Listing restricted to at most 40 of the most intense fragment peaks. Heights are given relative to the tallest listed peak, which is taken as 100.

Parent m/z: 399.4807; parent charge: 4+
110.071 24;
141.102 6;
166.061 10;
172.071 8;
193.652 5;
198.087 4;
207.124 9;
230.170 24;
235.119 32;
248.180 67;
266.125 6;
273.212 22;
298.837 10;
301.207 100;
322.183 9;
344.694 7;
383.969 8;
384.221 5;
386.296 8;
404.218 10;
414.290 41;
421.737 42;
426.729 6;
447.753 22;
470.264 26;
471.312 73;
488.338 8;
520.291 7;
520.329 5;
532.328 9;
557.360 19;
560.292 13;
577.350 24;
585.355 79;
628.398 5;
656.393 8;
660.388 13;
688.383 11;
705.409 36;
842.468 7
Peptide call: no confident match

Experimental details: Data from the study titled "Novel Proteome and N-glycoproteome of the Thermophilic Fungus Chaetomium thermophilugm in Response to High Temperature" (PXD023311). Source organism: Thermochaetoides thermophila. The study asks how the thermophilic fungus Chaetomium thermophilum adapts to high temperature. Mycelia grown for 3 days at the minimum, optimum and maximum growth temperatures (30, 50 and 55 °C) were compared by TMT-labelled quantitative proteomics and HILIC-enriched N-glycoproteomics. Recorded for this sample: strain: CGMCC 3.17990; material: mycelium; medium: CCM medium; time: 3 days growth; temperature: 30, 50 and 55 °C mixed in one TMT set; fraction: 17. Proteins were subjected to digestion with trypsin. These are HCD spectra acquired on Q Exactive Plus.